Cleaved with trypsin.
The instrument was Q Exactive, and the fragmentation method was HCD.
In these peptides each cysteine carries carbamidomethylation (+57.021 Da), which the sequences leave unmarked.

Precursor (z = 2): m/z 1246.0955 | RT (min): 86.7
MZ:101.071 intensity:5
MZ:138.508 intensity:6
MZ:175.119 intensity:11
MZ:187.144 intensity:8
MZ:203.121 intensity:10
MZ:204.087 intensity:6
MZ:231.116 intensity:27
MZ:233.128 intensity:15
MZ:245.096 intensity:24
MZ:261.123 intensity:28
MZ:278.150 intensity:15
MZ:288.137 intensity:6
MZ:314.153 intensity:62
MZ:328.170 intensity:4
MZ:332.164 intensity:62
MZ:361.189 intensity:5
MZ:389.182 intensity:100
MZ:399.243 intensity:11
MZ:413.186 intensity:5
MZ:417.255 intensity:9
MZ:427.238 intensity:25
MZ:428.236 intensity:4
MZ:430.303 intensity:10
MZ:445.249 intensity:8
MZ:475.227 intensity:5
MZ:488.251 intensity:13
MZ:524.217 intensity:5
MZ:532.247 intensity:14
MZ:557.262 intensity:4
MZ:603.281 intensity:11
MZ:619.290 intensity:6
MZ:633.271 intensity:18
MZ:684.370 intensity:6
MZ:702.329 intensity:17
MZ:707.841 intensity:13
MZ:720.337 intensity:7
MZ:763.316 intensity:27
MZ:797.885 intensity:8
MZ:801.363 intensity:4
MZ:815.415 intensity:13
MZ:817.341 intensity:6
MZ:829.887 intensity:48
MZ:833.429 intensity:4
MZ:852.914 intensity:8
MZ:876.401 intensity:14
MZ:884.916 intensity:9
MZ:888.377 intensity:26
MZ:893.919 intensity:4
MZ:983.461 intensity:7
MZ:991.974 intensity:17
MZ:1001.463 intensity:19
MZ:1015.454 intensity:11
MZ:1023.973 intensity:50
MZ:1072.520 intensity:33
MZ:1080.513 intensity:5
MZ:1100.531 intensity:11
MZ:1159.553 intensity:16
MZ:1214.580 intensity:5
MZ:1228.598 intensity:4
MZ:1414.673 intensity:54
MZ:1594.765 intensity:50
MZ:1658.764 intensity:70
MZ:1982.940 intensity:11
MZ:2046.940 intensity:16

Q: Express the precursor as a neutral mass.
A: (m/z − 1.00728) × 2 = 2490.176 Da.

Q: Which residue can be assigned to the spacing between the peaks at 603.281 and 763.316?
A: The gap comes to 160.035. The residue that fits is cysteine (C) with carbamidomethylation, residue mass 160.031.

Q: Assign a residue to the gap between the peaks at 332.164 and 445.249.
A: A residue mass of 113.084, that of leucine or isoleucine (L/I), matches the observed gap of 113.085.

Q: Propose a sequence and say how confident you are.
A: VMTIPYQPM[Oxidation]PASSPVICAGGQDR
Estimated confidence: secure, 99%

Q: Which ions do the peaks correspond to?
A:
mz,ion
389.182,internal PYQ
1658.764,y16
314.153,b3-H2O
332.164,b3
1414.673,y14
1023.973,y19++
1594.765,y16-CH4SO
829.887,y16++
1072.520,y10
261.123,internal PY
231.116,b2
763.316,y7
427.238,b4-H2O
245.096,internal PM[Oxidation]
633.271,internal PYQPM[Oxidation]
991.974,y19-CH4SO++
2046.940,y19
1159.553,y11
233.128,internal PY-CO
876.401,y8
532.247,y5
815.415,b7-H2O
707.841,y14++
175.119,y1
603.281,y6
1015.454,y19-NH3++
1982.940,y19-CH4SO
203.121,a2
884.916,y17-H2O++
417.255,a4
797.885,y16-CH4SO++
445.249,b4
1080.513,y20++
101.071,Q immonium
475.227,y4
413.186,internal PM[Oxidation]PA
833.429,b7
893.919,y17++

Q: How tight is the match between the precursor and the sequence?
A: The theoretical m/z is 1246.0925, which gives an error of +2.4 ppm.

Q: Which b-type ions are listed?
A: b2, b3, b4 and b7.

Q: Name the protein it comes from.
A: Poly(rC)-binding protein 1 (PCBP1, Q15365, Homo sapiens), residues 178 to 200.

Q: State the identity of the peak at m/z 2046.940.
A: The ion y19 accounts for m/z 2046.940: the last 19 residues (PYQPMPASSPVICAGGQDR), charge 1+.